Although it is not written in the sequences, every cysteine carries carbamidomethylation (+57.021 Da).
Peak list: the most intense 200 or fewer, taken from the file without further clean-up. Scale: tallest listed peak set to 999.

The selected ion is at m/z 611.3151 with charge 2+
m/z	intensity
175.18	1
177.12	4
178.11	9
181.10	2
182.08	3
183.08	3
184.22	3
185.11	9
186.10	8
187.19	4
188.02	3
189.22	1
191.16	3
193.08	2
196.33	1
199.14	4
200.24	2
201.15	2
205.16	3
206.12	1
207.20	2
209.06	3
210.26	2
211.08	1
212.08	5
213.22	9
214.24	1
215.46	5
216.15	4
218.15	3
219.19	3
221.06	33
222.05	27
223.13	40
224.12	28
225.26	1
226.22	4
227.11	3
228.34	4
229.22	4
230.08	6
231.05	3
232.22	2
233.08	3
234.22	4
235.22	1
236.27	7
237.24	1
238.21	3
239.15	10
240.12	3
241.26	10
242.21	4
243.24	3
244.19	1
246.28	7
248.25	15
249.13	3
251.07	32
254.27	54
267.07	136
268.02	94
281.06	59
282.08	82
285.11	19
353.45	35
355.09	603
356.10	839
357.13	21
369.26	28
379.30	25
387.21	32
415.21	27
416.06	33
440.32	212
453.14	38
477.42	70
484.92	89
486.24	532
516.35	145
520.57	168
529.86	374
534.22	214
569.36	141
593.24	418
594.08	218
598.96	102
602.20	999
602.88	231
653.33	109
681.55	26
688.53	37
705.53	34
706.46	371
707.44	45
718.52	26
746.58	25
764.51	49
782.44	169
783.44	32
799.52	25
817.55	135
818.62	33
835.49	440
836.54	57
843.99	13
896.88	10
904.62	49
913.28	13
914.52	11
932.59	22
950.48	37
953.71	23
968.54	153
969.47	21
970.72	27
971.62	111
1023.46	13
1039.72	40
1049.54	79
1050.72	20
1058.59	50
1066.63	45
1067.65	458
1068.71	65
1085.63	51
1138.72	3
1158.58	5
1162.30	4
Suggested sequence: YSK(+8)EHEWVK(+8)
Confidence: high
PTMs: a heavy SILAC label on K3 and a heavy SILAC label on K9
Chemical formula: C44[13C]12H80N10[15N]4O16
Calculated mass: 1220.6161 Da
Precursor error: -0.3 ppm
Bond coverage: 8 of 8
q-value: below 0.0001
Order not shown by the fragments: none
Marked peaks: parent-H2O^2 = 602.20, y_7^2 = 486.24, b_8 = 1067.65, y_6 = 835.49, y_8^2 = 529.86, y_5 = 706.46, y_3 = 440.32, b_6 = 782.44, b_7 = 968.54, b_4 = 516.35, y_4 = 569.36, y_6-H2O = 817.55, y_7 = 971.62, b_5 = 653.33, b_7^2 = 484.92, b_8-H2O = 1049.54, b_8 iso1 = 1068.71, y_6 iso1 = 836.54, y_2 = 254.27, y_8 = 1058.59, b_6-H2O = 764.51, y_5 iso1 = 707.44, a_2 = 223.13, y_5-H2O = 688.53, b_7-H2O = 950.48, y_6-H2O iso1 = 818.62, b_3 = 387.21, b_2 = 251.07, b_6 iso1 = 783.44, b_3-H2O = 369.26, b_7 iso1 = 969.47, b_8-H2O iso1 = 1050.72

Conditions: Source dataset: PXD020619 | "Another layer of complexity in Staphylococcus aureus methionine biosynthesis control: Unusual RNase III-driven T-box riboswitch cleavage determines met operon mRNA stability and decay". Sample: Staphylococcus aureus subsp. aureus str. Newman. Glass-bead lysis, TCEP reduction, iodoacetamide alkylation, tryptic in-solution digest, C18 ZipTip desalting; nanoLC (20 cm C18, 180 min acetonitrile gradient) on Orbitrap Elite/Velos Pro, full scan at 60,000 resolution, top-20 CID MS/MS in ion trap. Experimental condition: strain: Newman; material: cells; medium: chemically defined medium without methionine; treatment: methionine addition after methionine deprivation; dose: 10 mM methionine. The digesting enzyme was trypsin. Fragment tolerance: 0.5 m/z.